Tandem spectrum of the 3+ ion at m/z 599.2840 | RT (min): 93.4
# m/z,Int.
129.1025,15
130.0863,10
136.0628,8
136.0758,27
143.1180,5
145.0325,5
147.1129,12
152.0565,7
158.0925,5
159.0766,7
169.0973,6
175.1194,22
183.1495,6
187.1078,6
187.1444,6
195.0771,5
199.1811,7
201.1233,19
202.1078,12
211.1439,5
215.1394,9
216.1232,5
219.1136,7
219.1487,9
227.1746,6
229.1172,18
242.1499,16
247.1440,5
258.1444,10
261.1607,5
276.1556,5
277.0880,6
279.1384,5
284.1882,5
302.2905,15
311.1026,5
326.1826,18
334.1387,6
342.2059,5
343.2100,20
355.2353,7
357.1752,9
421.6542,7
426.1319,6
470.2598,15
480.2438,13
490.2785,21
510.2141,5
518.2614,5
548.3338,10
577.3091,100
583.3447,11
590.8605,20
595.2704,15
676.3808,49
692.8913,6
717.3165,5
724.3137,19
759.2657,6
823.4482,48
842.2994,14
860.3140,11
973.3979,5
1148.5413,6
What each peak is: 175.1194 is y1 +R; 343.2100 is y3 +PA; 490.2785 is y4 +F; 577.3091 is y5 +S; 676.3808 is y6 +V; 823.4482 is y7 +F; 311.1026 is b2 +M[Oxidation]Y; 426.1319 is b3 +D; 759.2657 is b6 +GFE; 860.3140 is b7 +T; 973.3979 is b8 +L; 158.0925 is y1-NH3; 326.1826 is y3-NH3; 842.2994 is b7-H2O; 169.0973 is int. PA; 187.1078 is int. VS; 187.1444 is int. TL-CO; 215.1394 is int. TL; 219.1487 is int. FV-CO; 247.1440 is int. FV; 261.1607 is int. LF; 334.1387 is int. GFE; 136.0758 is immonium Y
Best candidate: M[Oxidation]YDGFETLFVSFPAR (0.99)
Modified residues: oxidation on M1
Calculated monoisotopic mass: 1794.8287 Da
Error: +0.8 ppm
Cleavages seen: 10 of 14
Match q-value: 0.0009
Source protein: Peroxisomal enoyl-coenzyme A hydratase (Esi_0000_0579, D8LBQ0)
Taxon: Ectocarpus siliculosus
Neutral mass: 1794.830 Da
Residues the ladder does not order: M1-Y2, G4-E6, P13-A14

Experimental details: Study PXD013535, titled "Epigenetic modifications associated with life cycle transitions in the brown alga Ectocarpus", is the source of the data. Source organism: Ectocarpus siliculosus. Recorded for this sample: strain: Ec32; material: histones from isolated nuclei; extract: acid-extracted histones, SDS-PAGE gel band, protease digest. Digestion enzyme: trypsin. Instrument used: Q Exactive HF-X. Fragmentation used: HCD.